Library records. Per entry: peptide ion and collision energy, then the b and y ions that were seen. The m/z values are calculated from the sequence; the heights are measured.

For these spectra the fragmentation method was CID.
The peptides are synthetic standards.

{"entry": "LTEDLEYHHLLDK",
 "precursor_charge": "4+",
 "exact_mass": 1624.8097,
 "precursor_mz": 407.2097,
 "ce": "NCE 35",
 "ions": [[131.574, 1, "y2^2"], [147.113, 7, "y1"], [188.116, 4, "y3^2"], [209.127, 1, "y5^3"], [215.139, 43, "b2"], [244.658, 5, "y4^2"], [254.813, 1, "y6^3"], [262.140, 4, "y2"], [344.182, 2, "b3"], [375.224, 8, "y3"], [380.177, 4, "b9^3"], [417.872, 1, "b10^3"], [428.219, 14, "y10^3"], [455.566, 3, "b11^3"], [488.308, 17, "y4"], [493.909, 22, "b12^3"], [501.232, 2, "b8^2"], [527.769, 54, "y8^2"], [569.762, 5, "b9^2"], [572.293, 16, "b5"], [584.311, 24, "y9^2"], [625.367, 17, "y5"], [626.304, 6, "b10^2"], [641.825, 100, "y10^2"], [682.846, 1, "b11^2"], [701.335, 5, "b6"], [706.346, 11, "y11^2"], [756.870, 1, "y12^2"], [762.426, 2, "y6"], [864.399, 1, "b7"], [925.489, 1, "y7"], [1001.457, 1, "b8"], [1054.532, 1, "y8"], [1138.516, 1, "b9"]]}

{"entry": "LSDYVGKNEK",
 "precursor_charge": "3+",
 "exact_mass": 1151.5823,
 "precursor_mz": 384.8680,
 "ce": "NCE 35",
 "ions": [[138.581, 5, "y2^2"], [147.113, 9, "y1"], [201.123, 100, "b2"], [259.650, 1, "y4^2"], [276.155, 3, "y2"], [288.161, 13, "y5^2"], [316.150, 10, "b3"], [337.695, 12, "y6^2"], [390.198, 8, "y3"], [439.224, 2, "b8^2"], [479.214, 16, "b4"], [503.746, 10, "b9^2"], [575.315, 48, "y5"], [578.282, 5, "b5"], [635.304, 1, "b6"], [674.383, 18, "y6"], [763.398, 2, "b7"], [837.446, 2, "y7"], [877.441, 1, "b8"], [952.473, 1, "y8"]]}

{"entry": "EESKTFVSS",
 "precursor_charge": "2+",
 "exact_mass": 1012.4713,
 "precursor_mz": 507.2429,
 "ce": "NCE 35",
 "ions": [[193.082, 100, "y2"], [237.613, 1, "b4^2"], [259.092, 7, "b2"], [292.150, 15, "y3"], [334.684, 1, "y6^2"], [346.124, 1, "b3"], [361.671, 1, "b6^2"], [378.200, 2, "y7^2"], [411.206, 1, "b7^2"], [439.219, 16, "y4"], [442.722, 1, "y8^2"], [454.722, 25, "b8^2"], [474.219, 2, "b4"], [540.266, 22, "y5"], [575.267, 2, "b5"], [668.361, 6, "y6"], [722.336, 3, "b6"], [755.393, 25, "y7"], [821.404, 25, "b7"], [884.436, 1, "y8"], [908.436, 4, "b8"]]}

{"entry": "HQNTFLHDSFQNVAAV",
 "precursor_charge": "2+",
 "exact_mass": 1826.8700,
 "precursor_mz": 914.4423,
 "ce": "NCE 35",
 "ions": [[260.160, 1, "y3"], [266.125, 1, "b2"], [359.229, 1, "y4"], [380.168, 1, "b3"], [473.272, 1, "y5"], [481.215, 1, "b4"], [497.230, 1, "b8^2"], [540.747, 1, "b9^2"], [544.262, 1, "y10^2"], [601.330, 1, "y6"], [614.281, 1, "b10^2"], [628.284, 2, "b5"], [674.338, 1, "y12^2"], [678.310, 6, "b11^2"], [735.331, 32, "b12^2"], [741.368, 6, "b6"], [748.399, 2, "y7"], [784.866, 53, "b13^2"], [820.384, 100, "b14^2"], [835.431, 1, "y8"], [845.913, 2, "y15^2"], [855.903, 75, "b15^2"], [878.427, 7, "b7"], [950.458, 1, "y9"], [993.454, 7, "b8"], [1080.486, 2, "b9"], [1087.517, 6, "y10"], [1200.601, 3, "y11"], [1227.554, 5, "b10"], [1347.669, 1, "y12"], [1355.613, 5, "b11"], [1448.717, 1, "y13"], [1469.656, 1, "b12"], [1562.760, 2, "y14"], [1568.724, 1, "b13"], [1639.761, 1, "b14"], [1690.818, 1, "y15"], [1710.798, 1, "b15"]]}

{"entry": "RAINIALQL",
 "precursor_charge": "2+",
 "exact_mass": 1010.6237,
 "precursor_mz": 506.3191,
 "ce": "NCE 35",
 "ions": [[228.140, 1, "b4^2"], [228.146, 1, "b2"], [260.160, 30, "y2"], [284.682, 1, "b5^2"], [320.200, 22, "b6^2"], [341.230, 3, "b3"], [373.245, 13, "y3"], [376.742, 100, "b7^2"], [440.772, 75, "b8^2"], [444.282, 15, "y4"], [455.272, 4, "b4"], [557.366, 3, "y5"], [568.357, 32, "b5"], [639.394, 71, "b6"], [671.409, 2, "y6"], [752.478, 78, "b7"], [784.493, 1, "y7"], [855.530, 1, "y8"], [880.536, 14, "b8"]]}

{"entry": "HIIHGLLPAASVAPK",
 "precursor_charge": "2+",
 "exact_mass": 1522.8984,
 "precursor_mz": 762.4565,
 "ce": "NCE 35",
 "ions": [[244.166, 15, "y2"], [251.150, 24, "b2"], [315.203, 6, "y3"], [322.192, 1, "y7^2"], [364.234, 21, "b3"], [414.271, 3, "y4"], [427.261, 1, "y9^2"], [441.271, 2, "b8^2"], [476.790, 2, "b9^2"], [501.293, 31, "b4"], [501.303, 31, "y5"], [512.309, 13, "b10^2"], [512.313, 13, "y11^2"], [558.315, 10, "b5"], [572.340, 7, "y6"], [580.843, 33, "y12^2"], [605.359, 3, "b12^2"], [637.385, 47, "y13^2"], [640.877, 23, "b13^2"], [643.377, 6, "y7"], [671.399, 32, "b6"], [689.404, 3, "b14^2"], [693.927, 19, "y14^2"], [740.430, 87, "y8"], [784.483, 62, "b7"], [853.514, 37, "y9"], [881.536, 2, "b8"], [952.573, 4, "b9"], [966.598, 18, "y10"], [1023.610, 88, "b10"], [1023.620, 88, "y11"], [1110.642, 9, "b11"], [1160.679, 100, "y12"], [1209.710, 12, "b12"], [1273.763, 80, "y13"], [1280.747, 46, "b13"], [1377.800, 1, "b14"], [1386.847, 1, "y14"]]}

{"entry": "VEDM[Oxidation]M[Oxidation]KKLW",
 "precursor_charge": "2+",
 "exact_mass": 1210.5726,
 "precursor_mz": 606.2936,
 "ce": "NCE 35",
 "ions": [[205.097, 5, "y1"], [229.118, 2, "b2"], [318.181, 4, "y2"], [344.145, 1, "b3"], [434.725, 3, "y6^2"], [446.276, 3, "y3"], [447.707, 3, "b7^2"], [491.181, 1, "b4"], [492.238, 14, "y7^2"], [504.249, 28, "b8^2"], [556.759, 5, "y8^2"], [574.371, 100, "y4"], [638.216, 1, "b5"], [721.407, 1, "y5"], [766.311, 1, "b6"], [868.442, 1, "y6"], [894.406, 4, "b7"], [983.469, 2, "y7"], [1007.490, 3, "b8"]]}

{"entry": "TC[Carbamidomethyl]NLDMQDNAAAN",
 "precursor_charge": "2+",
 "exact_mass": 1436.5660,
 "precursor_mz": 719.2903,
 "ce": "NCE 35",
 "ions": [[204.098, 4, "y2"], [262.086, 7, "b2"], [275.135, 19, "y3"], [346.172, 10, "y4"], [376.129, 4, "b3"], [460.215, 7, "y5"], [489.213, 37, "b4"], [575.242, 62, "y6"], [604.240, 53, "b5"], [703.301, 100, "y7"], [735.280, 58, "b6"], [834.341, 40, "y8"], [863.339, 80, "b7"], [949.368, 48, "y9"], [978.366, 29, "b8"], [1062.452, 4, "y10"], [1092.408, 21, "b9"], [1163.446, 45, "b10"], [1176.495, 4, "y11"], [1234.483, 99, "b11"], [1305.520, 68, "b12"]]}

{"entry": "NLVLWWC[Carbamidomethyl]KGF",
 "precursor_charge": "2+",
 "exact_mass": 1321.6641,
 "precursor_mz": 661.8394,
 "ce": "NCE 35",
 "ions": [[223.108, 7, "y2"], [228.134, 19, "b2"], [327.203, 62, "b3"], [349.160, 1, "y5^2"], [351.203, 16, "y3"], [440.287, 29, "b4"], [442.200, 3, "y6^2"], [511.233, 34, "y4"], [548.276, 11, "y8^2"], [550.789, 4, "b8^2"], [579.300, 64, "b9^2"], [604.818, 8, "y9^2"], [626.366, 42, "b5"], [697.313, 65, "y5"], [812.445, 24, "b6"], [883.392, 87, "y6"], [972.476, 17, "b7"], [996.476, 100, "y7"], [1095.544, 38, "y8"], [1100.571, 25, "b8"], [1157.592, 21, "b9"], [1208.629, 1, "y9"]]}

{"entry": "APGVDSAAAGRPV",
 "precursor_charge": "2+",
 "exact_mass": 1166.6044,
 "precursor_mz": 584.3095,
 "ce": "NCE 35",
 "ions": [[169.097, 2, "b2"], [215.139, 9, "y2"], [226.119, 8, "b3"], [321.190, 1, "y7^2"], [325.187, 21, "b4"], [364.706, 1, "y8^2"], [371.240, 3, "y3"], [422.220, 4, "y9^2"], [428.262, 37, "y4"], [440.214, 39, "b5"], [471.754, 1, "y10^2"], [477.244, 17, "b11^2"], [499.299, 47, "y5"], [500.265, 9, "y11^2"], [525.770, 3, "b12^2"], [527.246, 10, "b6"], [548.791, 100, "y12^2"], [570.336, 88, "y6"], [598.283, 11, "b7"], [641.373, 35, "y7"], [669.320, 13, "b8"], [728.405, 85, "y8"], [740.357, 15, "b9"], [797.379, 2, "b10"], [843.432, 90, "y9"], [942.500, 6, "y10"], [953.480, 22, "b11"], [999.522, 30, "y11"], [1096.575, 1, "y12"]]}

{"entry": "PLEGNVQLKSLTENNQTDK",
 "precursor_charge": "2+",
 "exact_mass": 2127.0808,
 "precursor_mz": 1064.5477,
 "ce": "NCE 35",
 "ions": [[340.187, 5, "b3"], [363.187, 2, "y3"], [397.208, 3, "b4"], [490.282, 1, "b9^2"], [491.246, 4, "y4"], [511.251, 11, "b5"], [575.273, 2, "y10^2"], [605.289, 8, "y5"], [610.320, 14, "b6"], [639.320, 2, "y11^2"], [705.385, 1, "b13^2"], [719.332, 27, "y6"], [738.378, 14, "b7"], [759.892, 2, "y13^2"], [762.407, 2, "b14^2"], [809.426, 2, "y14^2"], [819.428, 3, "b15^2"], [848.374, 23, "y7"], [851.462, 24, "b8"], [866.447, 6, "y15^2"], [883.458, 6, "b16^2"], [894.958, 38, "y16^2"], [949.422, 52, "y8"], [959.479, 25, "y17^2"], [979.557, 37, "b9"], [991.495, 70, "b18^2"], [1016.021, 15, "y18^2"], [1062.506, 1, "y9"], [1066.589, 1, "b10"], [1149.538, 100, "y10"], [1179.673, 33, "b11"], [1277.633, 60, "y11"], [1280.721, 15, "b12"], [1390.717, 44, "y12"], [1409.763, 31, "b13"], [1518.776, 29, "y13"], [1523.806, 16, "b14"], [1617.844, 11, "y14"], [1637.849, 9, "b15"], [1731.887, 3, "y15"], [1765.908, 10, "b16"], [1788.909, 5, "y16"], [1866.956, 2, "b17"], [1917.951, 1, "y17"], [1981.983, 1, "b18"]]}